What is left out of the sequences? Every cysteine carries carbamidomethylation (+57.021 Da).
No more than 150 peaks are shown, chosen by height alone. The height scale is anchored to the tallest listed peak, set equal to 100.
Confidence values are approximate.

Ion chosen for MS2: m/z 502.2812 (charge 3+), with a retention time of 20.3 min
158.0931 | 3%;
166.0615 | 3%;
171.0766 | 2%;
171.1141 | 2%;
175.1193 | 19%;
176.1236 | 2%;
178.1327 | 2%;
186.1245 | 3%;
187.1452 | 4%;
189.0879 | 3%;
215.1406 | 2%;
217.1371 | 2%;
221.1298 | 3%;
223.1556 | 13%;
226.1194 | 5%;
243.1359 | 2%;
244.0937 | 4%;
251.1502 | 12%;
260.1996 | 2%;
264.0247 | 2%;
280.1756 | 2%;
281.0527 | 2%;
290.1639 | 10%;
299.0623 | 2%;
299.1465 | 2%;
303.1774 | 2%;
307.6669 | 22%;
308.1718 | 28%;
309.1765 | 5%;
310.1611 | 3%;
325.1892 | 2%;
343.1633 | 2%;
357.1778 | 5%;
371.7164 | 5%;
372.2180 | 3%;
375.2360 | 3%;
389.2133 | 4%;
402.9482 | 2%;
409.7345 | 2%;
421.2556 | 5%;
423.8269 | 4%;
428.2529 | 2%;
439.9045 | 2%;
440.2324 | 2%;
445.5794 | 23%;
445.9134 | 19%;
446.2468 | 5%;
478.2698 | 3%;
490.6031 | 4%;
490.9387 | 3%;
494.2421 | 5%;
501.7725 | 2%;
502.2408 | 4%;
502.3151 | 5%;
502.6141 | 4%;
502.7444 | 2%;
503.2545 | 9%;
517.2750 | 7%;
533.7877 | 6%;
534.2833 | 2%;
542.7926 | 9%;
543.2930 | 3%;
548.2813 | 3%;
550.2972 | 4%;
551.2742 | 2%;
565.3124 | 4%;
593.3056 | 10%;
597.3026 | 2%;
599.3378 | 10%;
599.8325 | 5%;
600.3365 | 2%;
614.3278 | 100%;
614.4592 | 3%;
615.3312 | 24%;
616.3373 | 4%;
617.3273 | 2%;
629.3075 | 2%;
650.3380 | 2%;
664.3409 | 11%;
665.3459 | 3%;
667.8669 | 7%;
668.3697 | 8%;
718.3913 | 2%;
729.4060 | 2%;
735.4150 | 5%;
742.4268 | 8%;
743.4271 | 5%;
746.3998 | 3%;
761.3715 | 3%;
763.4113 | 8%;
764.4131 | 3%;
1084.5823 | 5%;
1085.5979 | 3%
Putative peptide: GIHIENVKPQVDR
Confidence: confident, 99%
Modifications: none; Cleavages seen: 10 of 12; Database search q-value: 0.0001; Precursor neutral mass: 1503.822 Da; Order not fixed by the main ion series: G1-I2, V11-D12
Peaks accounted for: y1-NH3 158.0931 | b2 171.1141 | y1 175.1193 | y1+i 176.1236 | IE-CO internal 215.1406 | IH-CO internal 223.1556 | PQ internal 226.1194 | IE internal 243.1359 | EN internal 244.0937 | IH internal 251.1502 | a3 280.1756 | b3-H2O 290.1639 | y5^2 307.6669 | b3 308.1718 | b3+i 309.1765 | PQV internal 325.1892 | ENV internal 343.1633 | IEN internal 357.1778 | y6^2 371.7164 | y6^2+i 372.2180 | y3 389.2133 | b4 421.2556 | y11^3 445.5794 | y11^3+i 445.9134 | y11^3+2i 446.2468 | y8^2 478.2698 | y4 517.2750 | y9-H2O^2 533.7877 | y9^2 542.7926 | y9^2+i 543.2930 | b5 550.2972 | y5-NH3 597.3026 | y10^2 599.3378 | y5 614.3278 | y5+i 615.3312 | y5+2i 616.3373 | b6 664.3409 | b6+i 665.3459 | y11^2 667.8669 | y11^2+i 668.3697 | a7 735.4150 | y6 742.4268 | y6+i 743.4271 | b7-NH3 746.3998 | b7 763.4113 | b7+i 764.4131 | y9 1084.5823

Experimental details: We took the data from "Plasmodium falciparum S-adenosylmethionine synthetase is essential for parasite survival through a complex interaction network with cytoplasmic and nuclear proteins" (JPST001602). Sample conditions: organism: Plasmodium falciparum; strain: NF54; extract: streptavidin pull-down of biotinylated proteins; method: nanoLC-MS/MS Orbitrap Exploris 480 DDA positive mode. Digestion: trypsin. Acquired with HCD fragmentation.